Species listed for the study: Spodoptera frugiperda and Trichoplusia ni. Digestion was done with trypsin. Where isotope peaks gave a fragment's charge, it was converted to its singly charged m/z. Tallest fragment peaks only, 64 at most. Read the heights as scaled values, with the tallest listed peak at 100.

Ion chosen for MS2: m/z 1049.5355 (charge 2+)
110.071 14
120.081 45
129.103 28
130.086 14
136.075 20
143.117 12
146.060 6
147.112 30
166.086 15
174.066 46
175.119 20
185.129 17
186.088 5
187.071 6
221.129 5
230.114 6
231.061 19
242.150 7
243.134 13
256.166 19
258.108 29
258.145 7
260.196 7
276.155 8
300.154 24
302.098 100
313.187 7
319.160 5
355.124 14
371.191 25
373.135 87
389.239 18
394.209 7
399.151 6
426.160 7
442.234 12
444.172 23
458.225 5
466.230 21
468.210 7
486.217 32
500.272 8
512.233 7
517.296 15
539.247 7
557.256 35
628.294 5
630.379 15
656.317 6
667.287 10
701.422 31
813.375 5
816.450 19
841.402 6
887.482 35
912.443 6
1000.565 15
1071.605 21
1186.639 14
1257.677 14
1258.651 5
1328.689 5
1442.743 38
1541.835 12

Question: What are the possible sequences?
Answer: DDAALAVNAADAIADALQIEK
ID confidence: 99%

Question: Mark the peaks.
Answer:
y1: 147.11
y2: 276.16
y3: 389.24
y4: 517.30
y5: 630.38
y6: 701.42
y7: 816.45
y8: 887.48
y9: 1000.57
y10: 1071.61
y11: 1186.64
y12: 1257.68
y13: 1328.69
y14: 1442.74
y15: 1541.84
b2: 231.06
b3: 302.10
b4: 373.14
b5: 486.22
b6: 557.26
b7: 656.32
b9: 841.40
b10: 912.44
y1-H2O: 129.10
y1-NH3: 130.09
y2-H2O: 258.15
y4-NH3: 500.27
b4-H2O: 355.12
b5-H2O: 468.21
b6-H2O: 539.25
a5: 458.23
int AL: 185.13
int NA: 186.09
int DA: 187.07
int LQ: 242.15
int IE: 243.13
int AAL: 256.17
int DAA: 258.11
int DAI: 300.15
int ALQ: 313.19
int QIE: 371.19